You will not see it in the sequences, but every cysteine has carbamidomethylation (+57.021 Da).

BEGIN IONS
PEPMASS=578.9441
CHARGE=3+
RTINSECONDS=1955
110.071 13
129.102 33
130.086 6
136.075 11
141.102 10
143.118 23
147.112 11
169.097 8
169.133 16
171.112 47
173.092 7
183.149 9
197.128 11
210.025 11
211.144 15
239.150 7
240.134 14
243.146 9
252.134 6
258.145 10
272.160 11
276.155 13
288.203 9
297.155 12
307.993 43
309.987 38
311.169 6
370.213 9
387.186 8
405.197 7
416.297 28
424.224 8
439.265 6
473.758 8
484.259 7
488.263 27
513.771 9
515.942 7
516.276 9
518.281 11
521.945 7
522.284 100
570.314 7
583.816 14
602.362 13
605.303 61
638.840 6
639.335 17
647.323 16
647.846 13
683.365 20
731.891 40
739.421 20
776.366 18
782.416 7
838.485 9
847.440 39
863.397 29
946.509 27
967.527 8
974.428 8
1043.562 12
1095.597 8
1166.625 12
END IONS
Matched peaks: y_1-H2O at 129.102, y_1-NH3 at 130.086, y_1 at 147.112, b_2-H2O at 239.150, b_2-NH3 at 240.134, y_2-H2O at 258.145, y_2 at 276.155, y_3-H2O at 387.186, y_3 at 405.197, b_4-NH3 at 484.259, y_4 at 518.281, y_5 at 647.323, y_6 at 776.366, y_7 at 863.397, y_8-NH3 at 974.428
Sequence: QKIMENQSEELEEK
Estimated probability: 99%
PTMs: none; Monoisotopic mass: 1733.8142 Da; Error: -2.1 ppm; Bond coverage: 7 of 13; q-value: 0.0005; Observed mass: 1733.810 Da; Peptide ends: one end was not made by the enzyme; Residues the ladder does not order: Q1-Q7

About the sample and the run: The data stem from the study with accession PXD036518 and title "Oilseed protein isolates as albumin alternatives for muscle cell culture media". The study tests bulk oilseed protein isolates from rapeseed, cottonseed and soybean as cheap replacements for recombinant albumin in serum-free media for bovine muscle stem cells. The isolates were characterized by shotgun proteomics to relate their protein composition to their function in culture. Sample conditions: organism: Glycine max; material: soybean protein isolate; extract: alkaline extraction, acid precipitation, soluble at pH 7.2, ultrafiltration 3 kDa. Enzyme: trypsin. MS instrument: Orbitrap Exploris 480 | fragmentation: HCD.